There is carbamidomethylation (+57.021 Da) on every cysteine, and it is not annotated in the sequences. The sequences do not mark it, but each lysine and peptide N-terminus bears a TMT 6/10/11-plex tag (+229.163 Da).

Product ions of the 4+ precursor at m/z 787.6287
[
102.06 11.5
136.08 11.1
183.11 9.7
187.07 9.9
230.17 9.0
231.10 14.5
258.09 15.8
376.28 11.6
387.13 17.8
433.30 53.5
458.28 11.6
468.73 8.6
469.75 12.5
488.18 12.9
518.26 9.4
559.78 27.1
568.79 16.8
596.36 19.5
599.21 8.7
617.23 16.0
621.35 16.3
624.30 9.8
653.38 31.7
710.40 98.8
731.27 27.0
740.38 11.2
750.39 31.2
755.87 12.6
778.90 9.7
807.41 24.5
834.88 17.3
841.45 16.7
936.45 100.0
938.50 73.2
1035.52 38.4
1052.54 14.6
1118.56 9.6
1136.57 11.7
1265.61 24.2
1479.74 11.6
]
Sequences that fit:
#1 EVYEGEVTELTPCETENPMGGYGK - confident
Mods: only the fixed ones; Molecular formula: C130[13C]8H213N29[15N]2O48S2; Calculated mass: 3146.4830 Da; Intensity explained: 87%; Neutral mass: 3146.486 Da
Matched peaks: 102.06 = immonium E | 136.08 = immonium Y | 187.07 = int(EG) | 230.17 = cleaved tag | 231.10 = int(TE) | 258.09 = int(PC) | 376.28 = y1 | 387.13 = int(PCE) | 433.30 = y2 | 458.28 = b2 | 469.75 = y7 2+ | 488.18 = int(TPCE) | 518.26 = y8-NH3 2+ | 596.36 = y3 | 617.23 = int(PCETE) | 621.35 = b3 | 653.38 = y4 | 710.40 = y5 | 731.27 = int(PCETEN) | 750.39 = b4 | 807.41 = b5 | 834.88 = y13 2+ | 841.45 = y6 | 936.45 = b6 | 938.50 = y7 | 1035.52 = b7 | 1052.54 = y8 | 1118.56 = b8-H2O | 1136.57 = b8 | 1265.61 = b9 | 1479.74 = b11

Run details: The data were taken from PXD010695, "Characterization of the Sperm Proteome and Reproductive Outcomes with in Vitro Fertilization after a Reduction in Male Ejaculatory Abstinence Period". Biological source: Homo sapiens. Sample conditions: material: sperm from semen; clinical group: normal. Protease for the digest: trypsin. Spectra from Orbitrap Fusion, fragmentation method HCD.